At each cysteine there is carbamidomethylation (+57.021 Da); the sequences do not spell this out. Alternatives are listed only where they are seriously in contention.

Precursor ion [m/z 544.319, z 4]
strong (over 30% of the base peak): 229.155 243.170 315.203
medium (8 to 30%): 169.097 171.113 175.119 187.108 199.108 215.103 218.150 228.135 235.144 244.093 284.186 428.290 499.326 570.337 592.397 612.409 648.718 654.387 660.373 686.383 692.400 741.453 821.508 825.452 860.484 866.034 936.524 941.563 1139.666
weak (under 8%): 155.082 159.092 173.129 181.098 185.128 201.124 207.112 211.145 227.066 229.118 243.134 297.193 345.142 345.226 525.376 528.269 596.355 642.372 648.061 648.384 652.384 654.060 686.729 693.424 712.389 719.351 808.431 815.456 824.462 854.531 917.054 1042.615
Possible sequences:
  VDQTPRPLKPTSLELALPAK	99%
Mods: none | Bond coverage: 13 of 19 | Protein match: Alpha-2-macroglobulin (MXAN_2417, Q1D9N6) | Residues: 992-1011 | Species: Myxococcus xanthus | Order not fixed by the main ion series: Q3-T4, P5-K9, A19-K20
Interpreted peaks: a2 (187.108) | y2-NH3 (201.124) | b2 (215.103) | y2 (218.150) | y3-H2O (297.193) | y3 (315.203) | internal DQT (345.142) | y4 (428.290) | y5 (499.326) | internal PTSLE (528.269) | y11^2 (570.337) | internal PRPLK (592.397) | y6 (612.409) | y18^3 (654.060) | y19^3 (692.400) | y7 (741.453) | y8 (854.531) | y16^2 (866.034) | y9 (941.563) | y10 (1042.615) | y11 (1139.666)

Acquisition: The sample originates from Myxococcus xanthus DK 1622. The sample: strain: DK1622 derivative. enzyme=trypsin. The mass spectrometer was Q Exactive.